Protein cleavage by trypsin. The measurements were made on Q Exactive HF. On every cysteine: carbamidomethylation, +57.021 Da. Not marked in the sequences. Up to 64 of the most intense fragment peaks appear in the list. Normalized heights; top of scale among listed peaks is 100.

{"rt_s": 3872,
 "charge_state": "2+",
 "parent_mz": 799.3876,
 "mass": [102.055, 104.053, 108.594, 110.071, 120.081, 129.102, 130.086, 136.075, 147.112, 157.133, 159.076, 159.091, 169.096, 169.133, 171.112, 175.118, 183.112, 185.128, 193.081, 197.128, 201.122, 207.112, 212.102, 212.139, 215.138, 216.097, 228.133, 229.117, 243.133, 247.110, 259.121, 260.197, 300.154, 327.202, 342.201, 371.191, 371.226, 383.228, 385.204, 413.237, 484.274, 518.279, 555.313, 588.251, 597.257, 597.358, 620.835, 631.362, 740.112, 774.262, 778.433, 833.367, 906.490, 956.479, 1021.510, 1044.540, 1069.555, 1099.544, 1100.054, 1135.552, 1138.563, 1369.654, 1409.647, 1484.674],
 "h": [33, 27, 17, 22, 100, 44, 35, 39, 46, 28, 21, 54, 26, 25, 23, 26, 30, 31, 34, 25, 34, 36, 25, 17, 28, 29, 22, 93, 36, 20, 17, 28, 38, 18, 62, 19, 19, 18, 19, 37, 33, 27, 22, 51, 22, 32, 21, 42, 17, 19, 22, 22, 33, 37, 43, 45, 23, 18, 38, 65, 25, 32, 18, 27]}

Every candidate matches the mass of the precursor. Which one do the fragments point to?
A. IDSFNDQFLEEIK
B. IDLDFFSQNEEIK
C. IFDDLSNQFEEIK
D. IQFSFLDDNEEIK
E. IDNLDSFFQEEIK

A, peptide IDSFNDQFLEEIK. b and y ions with a match: 11 for A, 7 for B, 4 for C, 4 for D and 6 for E.

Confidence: 99%
Annotated peaks:
102.055  immonium E
120.081  immonium F
129.102  y1-H2O
130.086  y1-NH3
147.112  y1
201.122  a2
229.117  b2
260.197  y2
371.226  y3-H2O
518.279  y4
631.362  y5
778.433  y6
906.490  y7
1021.510  y8
1135.552  y9
1369.654  y11
1484.674  y12